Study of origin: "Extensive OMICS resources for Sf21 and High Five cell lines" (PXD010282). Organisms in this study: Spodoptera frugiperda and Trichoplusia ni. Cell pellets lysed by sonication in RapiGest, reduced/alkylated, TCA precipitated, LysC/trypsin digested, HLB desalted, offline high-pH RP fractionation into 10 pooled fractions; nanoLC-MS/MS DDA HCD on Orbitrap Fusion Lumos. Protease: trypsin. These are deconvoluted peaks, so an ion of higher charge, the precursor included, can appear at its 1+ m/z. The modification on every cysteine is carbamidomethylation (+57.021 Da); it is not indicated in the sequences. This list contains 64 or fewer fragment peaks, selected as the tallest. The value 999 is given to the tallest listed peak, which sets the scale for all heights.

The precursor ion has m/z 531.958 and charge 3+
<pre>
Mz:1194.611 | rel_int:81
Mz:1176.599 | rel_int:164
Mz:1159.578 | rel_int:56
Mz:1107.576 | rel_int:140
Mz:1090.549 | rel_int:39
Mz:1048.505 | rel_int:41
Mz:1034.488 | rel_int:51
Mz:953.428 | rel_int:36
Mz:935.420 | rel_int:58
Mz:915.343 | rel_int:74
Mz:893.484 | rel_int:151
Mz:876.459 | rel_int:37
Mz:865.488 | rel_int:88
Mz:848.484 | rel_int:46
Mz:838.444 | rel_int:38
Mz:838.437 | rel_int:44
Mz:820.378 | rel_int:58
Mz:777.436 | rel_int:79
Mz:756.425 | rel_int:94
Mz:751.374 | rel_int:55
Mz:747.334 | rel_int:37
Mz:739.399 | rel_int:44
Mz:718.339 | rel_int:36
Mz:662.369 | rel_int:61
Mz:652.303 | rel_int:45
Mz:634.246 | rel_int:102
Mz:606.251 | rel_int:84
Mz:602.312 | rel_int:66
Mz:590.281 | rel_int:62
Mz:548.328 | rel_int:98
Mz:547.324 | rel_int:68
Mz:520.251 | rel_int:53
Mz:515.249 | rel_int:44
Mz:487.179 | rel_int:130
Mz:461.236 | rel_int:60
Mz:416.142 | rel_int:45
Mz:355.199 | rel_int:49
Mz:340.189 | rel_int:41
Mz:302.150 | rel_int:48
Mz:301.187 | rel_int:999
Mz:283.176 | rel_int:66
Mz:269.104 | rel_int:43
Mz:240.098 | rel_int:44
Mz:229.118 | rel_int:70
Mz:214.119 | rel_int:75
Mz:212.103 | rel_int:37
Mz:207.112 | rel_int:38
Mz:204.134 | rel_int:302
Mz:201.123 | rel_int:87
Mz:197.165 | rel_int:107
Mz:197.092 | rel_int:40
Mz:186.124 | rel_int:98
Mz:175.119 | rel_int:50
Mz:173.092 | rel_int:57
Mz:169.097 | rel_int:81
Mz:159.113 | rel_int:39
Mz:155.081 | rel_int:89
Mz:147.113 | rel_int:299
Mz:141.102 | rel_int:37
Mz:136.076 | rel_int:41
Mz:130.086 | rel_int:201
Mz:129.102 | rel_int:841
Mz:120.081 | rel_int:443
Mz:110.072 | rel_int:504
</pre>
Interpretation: KLDLTNAHVDSVPGK
Probability correct: 99%
Modifications: none | Bond coverage: 8 of 14 | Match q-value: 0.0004 | Precursor neutral mass: 1592.852 Da | Residues whose order the peaks leave open: K1-A7
Ions assigned: 147.113 y1+, 204.134 y2+, 301.187 y3+, 602.312 y6+, 838.444 y8+, 756.425 b7+, 893.484 b8+, 1107.576 b10+, 1194.611 b11+, 129.102 y1-H2O+, 130.086 y1-NH3+, 186.124 y2-H2O+, 283.176 y3-H2O+, 340.189 b3-NH3+, 739.399 b7-NH3+, 876.459 b8-NH3+, 1090.549 b10-NH3+, 1176.599 b11-H2O+, 865.488 a8+, 155.081 int(PG), 201.123 int(LD-CO), 229.118 int(LD), 110.072 imm. H